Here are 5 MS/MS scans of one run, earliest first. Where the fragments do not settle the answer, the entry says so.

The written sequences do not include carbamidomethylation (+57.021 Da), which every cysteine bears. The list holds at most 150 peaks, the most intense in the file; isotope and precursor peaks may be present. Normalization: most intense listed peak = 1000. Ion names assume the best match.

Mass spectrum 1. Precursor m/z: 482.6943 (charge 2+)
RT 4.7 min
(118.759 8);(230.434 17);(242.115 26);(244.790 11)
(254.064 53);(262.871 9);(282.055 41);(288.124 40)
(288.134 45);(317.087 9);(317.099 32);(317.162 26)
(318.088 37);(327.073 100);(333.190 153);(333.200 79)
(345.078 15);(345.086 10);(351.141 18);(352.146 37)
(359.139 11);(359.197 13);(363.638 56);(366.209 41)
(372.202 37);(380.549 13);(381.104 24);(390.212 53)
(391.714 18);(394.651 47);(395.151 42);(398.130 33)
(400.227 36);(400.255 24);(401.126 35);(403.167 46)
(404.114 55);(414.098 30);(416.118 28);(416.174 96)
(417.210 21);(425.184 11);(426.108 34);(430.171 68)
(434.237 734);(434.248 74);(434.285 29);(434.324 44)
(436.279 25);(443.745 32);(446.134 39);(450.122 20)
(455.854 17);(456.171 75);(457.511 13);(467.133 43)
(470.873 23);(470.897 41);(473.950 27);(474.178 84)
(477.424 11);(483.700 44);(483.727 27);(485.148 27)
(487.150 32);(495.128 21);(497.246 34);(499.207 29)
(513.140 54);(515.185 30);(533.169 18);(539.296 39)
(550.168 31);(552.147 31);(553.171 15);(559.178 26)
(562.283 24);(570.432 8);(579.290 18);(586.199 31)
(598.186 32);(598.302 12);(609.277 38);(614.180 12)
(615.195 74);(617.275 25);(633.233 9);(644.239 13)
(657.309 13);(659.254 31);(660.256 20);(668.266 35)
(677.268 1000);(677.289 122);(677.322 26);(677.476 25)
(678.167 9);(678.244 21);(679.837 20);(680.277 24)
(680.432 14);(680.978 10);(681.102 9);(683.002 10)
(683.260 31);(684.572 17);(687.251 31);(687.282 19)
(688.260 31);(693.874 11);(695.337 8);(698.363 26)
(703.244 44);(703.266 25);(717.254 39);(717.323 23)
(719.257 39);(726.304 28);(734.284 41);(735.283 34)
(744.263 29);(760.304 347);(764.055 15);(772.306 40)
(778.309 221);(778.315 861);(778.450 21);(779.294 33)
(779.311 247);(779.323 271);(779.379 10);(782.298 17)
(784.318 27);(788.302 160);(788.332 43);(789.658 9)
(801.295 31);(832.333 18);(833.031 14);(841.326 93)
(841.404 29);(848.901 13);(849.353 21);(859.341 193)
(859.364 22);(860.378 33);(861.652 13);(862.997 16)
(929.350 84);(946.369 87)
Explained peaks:
- 333.190: y3 +SAR
- 434.237: y4 +T
- 677.268: y5 +Y(+79.97)
- 778.315: y6 +T
- 849.353: y7 +A
- 425.184: y7²⁺
- 417.210: y4-NH3
- 659.254: y5-H2O
- 760.304: y6-H2O
- 832.333: y7-NH3
- 416.174: y7-H2O²⁺
- 513.140: b4-H2O
- 474.178: prec-NH3²⁺
- 327.073: int. TY(+79.97)-H2O
- 345.086: int. TY(+79.97)
- 446.134: int. TY(+79.97)T
- 533.169: int. TY(+79.97)TS
- 660.256: y5-H2O isotope
Likeliest peptide: DATY(+79.97)TSAR (high, 99%)
Precursor mass error: +4.3 ppm
Order not fixed by the main ion series: S6-R8

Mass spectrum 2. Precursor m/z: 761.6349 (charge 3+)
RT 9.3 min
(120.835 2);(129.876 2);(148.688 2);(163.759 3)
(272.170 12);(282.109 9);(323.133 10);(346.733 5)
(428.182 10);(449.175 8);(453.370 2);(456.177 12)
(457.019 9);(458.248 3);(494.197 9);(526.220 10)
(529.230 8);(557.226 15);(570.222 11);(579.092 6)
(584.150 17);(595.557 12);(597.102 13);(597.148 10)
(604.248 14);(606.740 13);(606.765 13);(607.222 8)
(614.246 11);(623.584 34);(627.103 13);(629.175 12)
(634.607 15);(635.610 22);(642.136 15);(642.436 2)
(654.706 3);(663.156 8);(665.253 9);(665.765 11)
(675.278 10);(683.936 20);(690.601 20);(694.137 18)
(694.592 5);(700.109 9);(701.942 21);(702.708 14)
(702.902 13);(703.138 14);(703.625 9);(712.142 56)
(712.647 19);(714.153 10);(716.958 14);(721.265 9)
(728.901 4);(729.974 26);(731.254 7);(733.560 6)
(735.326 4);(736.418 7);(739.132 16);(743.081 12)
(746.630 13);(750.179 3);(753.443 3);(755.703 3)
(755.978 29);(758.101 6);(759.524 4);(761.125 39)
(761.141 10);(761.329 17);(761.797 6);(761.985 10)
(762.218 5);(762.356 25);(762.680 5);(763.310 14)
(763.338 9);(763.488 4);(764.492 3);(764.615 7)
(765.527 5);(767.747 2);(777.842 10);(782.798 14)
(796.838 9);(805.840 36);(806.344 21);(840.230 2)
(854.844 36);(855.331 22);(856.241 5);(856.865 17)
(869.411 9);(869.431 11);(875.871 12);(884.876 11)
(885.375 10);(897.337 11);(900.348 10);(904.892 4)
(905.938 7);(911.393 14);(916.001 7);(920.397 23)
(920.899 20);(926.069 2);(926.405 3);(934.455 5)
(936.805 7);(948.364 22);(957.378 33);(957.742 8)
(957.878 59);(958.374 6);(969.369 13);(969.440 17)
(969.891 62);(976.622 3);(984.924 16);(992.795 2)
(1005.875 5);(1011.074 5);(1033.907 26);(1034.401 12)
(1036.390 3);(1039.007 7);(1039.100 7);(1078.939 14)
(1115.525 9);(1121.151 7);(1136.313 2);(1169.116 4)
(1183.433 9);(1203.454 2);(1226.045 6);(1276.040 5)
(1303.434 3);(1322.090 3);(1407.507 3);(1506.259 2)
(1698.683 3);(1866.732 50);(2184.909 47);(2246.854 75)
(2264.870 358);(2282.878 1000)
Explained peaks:
- 272.170: y2 +PR
- 782.798: y13²⁺
- 854.844: y15²⁺ +GS
- 1866.732: y17 +GT
- 969.369: y18²⁺ +A
- 1033.907: y19²⁺ +E
- 607.222: y5-H2O
- 763.310: y6-H2O
- 869.431: y8-H3PO4
- 665.765: y11-H2O²⁺
- 805.840: y15-H3PO4²⁺
- 884.876: y17-H3PO4²⁺
- 920.397: y18-H3PO4²⁺
- 984.924: y19-H3PO4²⁺
- 456.177: b5-H2O
- 557.226: b6-H2O
- 614.246: b7-H2O
- 1183.433: b12-H2O
- 957.378: b19-H3PO4²⁺
- 1005.875: b20-H3PO4²⁺
- 2282.878: prec
- 806.344: y15-H3PO4²⁺ isotope
- 885.375: y17-H3PO4²⁺ isotope
- 920.899: y18-H3PO4²⁺ isotope
- 957.878: b19-H3PO4²⁺ isotope
- 958.374: b19-H3PO4²⁺ 2nd isotope
- 1034.401: y19²⁺ isotope
Likeliest peptide: ESEAGTGSSEHEDGEREGS(+79.97)PR (medium, 75%); ESEAGTGSS(+79.97)EHEDGEREGSPR (very low, 10%)

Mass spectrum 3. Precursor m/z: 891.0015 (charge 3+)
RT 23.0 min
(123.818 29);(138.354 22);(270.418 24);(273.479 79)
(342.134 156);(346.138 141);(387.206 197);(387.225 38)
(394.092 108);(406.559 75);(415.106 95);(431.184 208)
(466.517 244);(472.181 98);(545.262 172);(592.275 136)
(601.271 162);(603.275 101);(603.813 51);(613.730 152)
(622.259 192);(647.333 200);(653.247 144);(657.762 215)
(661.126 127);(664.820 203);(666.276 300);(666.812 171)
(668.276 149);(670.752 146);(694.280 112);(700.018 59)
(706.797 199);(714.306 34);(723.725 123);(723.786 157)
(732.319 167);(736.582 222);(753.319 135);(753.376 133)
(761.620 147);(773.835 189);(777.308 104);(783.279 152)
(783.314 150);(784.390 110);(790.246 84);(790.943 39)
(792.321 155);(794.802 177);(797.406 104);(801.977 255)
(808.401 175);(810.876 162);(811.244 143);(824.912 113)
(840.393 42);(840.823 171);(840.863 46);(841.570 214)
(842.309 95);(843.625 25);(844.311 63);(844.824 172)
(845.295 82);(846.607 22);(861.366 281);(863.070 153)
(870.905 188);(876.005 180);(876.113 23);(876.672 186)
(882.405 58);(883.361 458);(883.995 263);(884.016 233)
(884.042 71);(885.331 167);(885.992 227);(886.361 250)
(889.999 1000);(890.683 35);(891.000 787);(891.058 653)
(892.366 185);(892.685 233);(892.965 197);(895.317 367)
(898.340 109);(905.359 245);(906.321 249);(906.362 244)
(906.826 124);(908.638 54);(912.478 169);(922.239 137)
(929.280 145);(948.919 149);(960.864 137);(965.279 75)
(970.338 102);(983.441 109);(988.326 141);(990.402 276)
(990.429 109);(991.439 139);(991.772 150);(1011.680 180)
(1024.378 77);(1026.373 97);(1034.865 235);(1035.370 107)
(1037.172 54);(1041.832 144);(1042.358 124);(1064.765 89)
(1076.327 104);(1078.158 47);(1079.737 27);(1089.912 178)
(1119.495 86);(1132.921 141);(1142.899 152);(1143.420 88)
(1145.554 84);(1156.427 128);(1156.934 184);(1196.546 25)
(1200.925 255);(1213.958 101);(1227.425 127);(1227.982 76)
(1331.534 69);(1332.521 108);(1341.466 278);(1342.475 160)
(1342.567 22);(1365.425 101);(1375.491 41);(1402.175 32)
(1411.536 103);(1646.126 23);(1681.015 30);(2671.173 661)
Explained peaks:
- 387.206: y3 +DPR
- 603.275: y5 +DT
- 732.319: y6 +E
- 861.366: y7 +E
- 431.184: y7²⁺
- 990.402: y8 +E
- 1331.534: y11 +PDE
- 666.276: y11²⁺
- 895.317: y14²⁺ +TY(+79.97)N
- 753.319: b6
- 613.730: b9²⁺ +ETY(+79.97)
- 670.752: b10²⁺ +N
- 970.338: b15²⁺
- 1034.865: b16²⁺ +E
- 1142.899: b18²⁺ +DT
- 714.306: y6-H2O
- 657.762: y11-NH3²⁺
- 784.390: b7-H3PO4
- 792.321: b13-H3PO4²⁺
- 1026.373: b16-NH3²⁺
- 885.331: prec-NH3³⁺
- 891.000: prec³⁺
- 342.134: int. PDE
- 1035.370: b16²⁺ isotope
Likeliest peptide: RVS(+79.97)VCAETY(+79.97)NPDEEEEDTDPR (medium, 75%); RVS(+79.97)VCAET(+79.97)YNPDEEEEDTDPR (very low, 10%)

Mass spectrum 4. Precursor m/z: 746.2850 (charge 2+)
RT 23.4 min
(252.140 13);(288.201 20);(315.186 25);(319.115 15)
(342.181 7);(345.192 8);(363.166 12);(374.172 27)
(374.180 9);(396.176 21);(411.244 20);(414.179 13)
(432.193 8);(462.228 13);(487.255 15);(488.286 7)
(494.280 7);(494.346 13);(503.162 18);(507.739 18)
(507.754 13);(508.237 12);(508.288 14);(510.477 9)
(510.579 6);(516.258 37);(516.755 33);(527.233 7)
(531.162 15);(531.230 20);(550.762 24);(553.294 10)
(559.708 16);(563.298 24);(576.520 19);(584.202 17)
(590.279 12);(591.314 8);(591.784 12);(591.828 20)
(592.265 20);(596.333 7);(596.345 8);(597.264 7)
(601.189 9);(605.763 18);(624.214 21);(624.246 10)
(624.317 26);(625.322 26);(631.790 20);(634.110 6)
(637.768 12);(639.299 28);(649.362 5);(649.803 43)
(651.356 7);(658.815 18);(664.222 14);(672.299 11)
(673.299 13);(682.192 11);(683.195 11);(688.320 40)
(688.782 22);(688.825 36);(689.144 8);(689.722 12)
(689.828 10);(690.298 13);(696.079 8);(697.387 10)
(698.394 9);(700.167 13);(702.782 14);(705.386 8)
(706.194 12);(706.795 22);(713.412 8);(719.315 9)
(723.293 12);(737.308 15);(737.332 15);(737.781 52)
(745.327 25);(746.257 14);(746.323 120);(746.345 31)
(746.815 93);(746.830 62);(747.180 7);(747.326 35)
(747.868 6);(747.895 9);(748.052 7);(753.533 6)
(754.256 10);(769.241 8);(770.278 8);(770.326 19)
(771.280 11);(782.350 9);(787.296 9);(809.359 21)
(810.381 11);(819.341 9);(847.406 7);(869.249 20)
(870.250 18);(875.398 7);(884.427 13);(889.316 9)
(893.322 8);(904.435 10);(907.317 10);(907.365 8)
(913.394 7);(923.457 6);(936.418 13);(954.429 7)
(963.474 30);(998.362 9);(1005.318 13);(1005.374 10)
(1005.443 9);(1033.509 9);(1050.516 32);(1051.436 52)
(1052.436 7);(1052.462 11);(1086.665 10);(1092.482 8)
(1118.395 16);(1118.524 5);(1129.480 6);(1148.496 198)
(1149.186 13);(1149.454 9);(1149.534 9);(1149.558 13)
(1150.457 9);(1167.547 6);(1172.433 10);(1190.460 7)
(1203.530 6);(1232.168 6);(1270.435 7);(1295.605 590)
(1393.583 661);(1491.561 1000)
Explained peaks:
- 682.192: y6
- 1005.318: y9 +HGE
- 503.162: y9²⁺
- 1118.395: y10 +L
- 559.708: y10²⁺
- 624.214: y11²⁺ +E
- 374.172: b3 +LME
- 487.255: b4 +L
- 624.317: b5 +H
- 810.381: b7 +GE
- 584.202: y6-H3PO4
- 770.278: y8-H3PO4
- 907.317: y9-H3PO4
- 1149.454: y11-H3PO4
- 936.418: b9-H3PO4
- 1190.460: b11-H3PO4
- 1270.435: b11-H2O
- 624.246: b12-H3PO4²⁺
- 664.222: b12-H2O²⁺
- 737.781: prec-NH3²⁺
- 1491.561: prec
- 1150.457: y11-H3PO4 isotope
Likeliest peptide: LMELHGEGS(+79.97)SS(+79.97)GK (very low, 35%); LMELHGEGS(+79.97)S(+79.97)SGK (very low, 30%); LMELHGEGSS(+79.97)S(+79.97)GK (very low, 25%)

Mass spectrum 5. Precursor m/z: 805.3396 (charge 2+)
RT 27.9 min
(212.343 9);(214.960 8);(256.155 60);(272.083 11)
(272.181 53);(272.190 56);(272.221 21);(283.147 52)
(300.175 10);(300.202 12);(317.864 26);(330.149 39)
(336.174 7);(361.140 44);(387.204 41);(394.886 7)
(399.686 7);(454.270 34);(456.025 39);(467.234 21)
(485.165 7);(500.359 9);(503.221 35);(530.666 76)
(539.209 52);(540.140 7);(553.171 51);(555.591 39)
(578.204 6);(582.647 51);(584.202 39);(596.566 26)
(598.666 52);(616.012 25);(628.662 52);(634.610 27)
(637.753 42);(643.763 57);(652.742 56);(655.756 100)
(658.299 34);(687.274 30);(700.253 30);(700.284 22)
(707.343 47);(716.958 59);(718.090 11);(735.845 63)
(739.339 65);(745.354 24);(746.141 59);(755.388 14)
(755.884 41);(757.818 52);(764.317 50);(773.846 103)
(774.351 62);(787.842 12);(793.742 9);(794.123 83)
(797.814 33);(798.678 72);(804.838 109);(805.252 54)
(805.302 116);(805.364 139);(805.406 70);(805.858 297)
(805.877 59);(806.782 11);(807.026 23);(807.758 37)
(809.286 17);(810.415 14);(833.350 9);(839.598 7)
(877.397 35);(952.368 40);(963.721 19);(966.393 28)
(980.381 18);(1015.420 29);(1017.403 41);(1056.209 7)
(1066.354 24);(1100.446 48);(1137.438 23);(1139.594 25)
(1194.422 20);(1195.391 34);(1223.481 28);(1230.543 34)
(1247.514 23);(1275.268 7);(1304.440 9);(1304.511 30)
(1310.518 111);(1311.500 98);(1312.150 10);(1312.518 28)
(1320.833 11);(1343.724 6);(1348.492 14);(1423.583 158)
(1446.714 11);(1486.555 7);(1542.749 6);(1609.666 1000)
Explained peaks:
- 707.343: y6
- 1223.481: y10
- 1310.518: y11 +S
- 655.756: y11²⁺
- 1423.583: y12 +I
- 300.175: b2 +WI
- 387.204: b3 +S
- 1015.420: y8-CH4SO
- 272.181: a2
- 1609.666: prec
Likeliest peptide: WISSGEY(+79.97)IQM(+15.99)SGR (medium, 80%); WISS(+79.97)GEYIQM(+15.99)SGR (very low, 5%)

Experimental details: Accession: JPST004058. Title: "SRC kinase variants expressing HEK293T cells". The analysed material came from Homo sapiens. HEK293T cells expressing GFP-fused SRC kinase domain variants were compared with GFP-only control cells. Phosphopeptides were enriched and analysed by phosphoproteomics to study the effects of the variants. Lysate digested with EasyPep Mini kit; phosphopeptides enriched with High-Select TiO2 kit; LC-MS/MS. Recorded for this sample: strain: HEK293T; material: cell lysate; extract: TiO2 phosphopeptide enrichment. Peptides were generated by digestion with trypsin.